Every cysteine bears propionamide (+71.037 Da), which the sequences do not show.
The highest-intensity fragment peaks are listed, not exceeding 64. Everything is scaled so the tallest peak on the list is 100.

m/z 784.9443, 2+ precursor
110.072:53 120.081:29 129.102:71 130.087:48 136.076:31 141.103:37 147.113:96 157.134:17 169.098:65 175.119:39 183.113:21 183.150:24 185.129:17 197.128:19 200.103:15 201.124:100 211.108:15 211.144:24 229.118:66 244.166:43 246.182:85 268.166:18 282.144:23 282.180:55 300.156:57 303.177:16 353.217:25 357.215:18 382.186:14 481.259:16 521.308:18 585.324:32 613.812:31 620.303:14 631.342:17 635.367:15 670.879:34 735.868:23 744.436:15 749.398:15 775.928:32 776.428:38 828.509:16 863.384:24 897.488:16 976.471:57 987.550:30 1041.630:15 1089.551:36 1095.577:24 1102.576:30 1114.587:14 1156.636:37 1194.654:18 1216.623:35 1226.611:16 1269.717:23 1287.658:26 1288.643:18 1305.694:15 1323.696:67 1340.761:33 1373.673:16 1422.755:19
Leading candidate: EVALDNVRPTVEVK
Match confidence: 90%
PTMs: none
Precursor mass error: +10.9 ppm
Bond coverage: 10 of 13
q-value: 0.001
Neutral mass: 1567.874 Da
Assigned peaks:
y1-H2O	129.10
y1-NH3	130.09
y1	147.11
internal AL-CO	157.13
internal AL	185.13
a2	201.12
b2-H2O	211.11
b2	229.12
y2	246.18
b3-H2O	282.14
b3	300.16
y3-H2O	357.22
y9²⁺	521.31
y11²⁺	635.37
y12²⁺	670.88
prec-H2O²⁺	775.93
prec-NH3²⁺	776.43
y7	828.51
b8	897.49
b10	1095.58
y10	1156.64
b11	1194.65
y11	1269.72
b12-H2O	1305.69
b12	1323.70
y12	1340.76
b13	1422.76

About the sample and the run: The protease here was trypsin. Acquisition instrument: Q Exactive.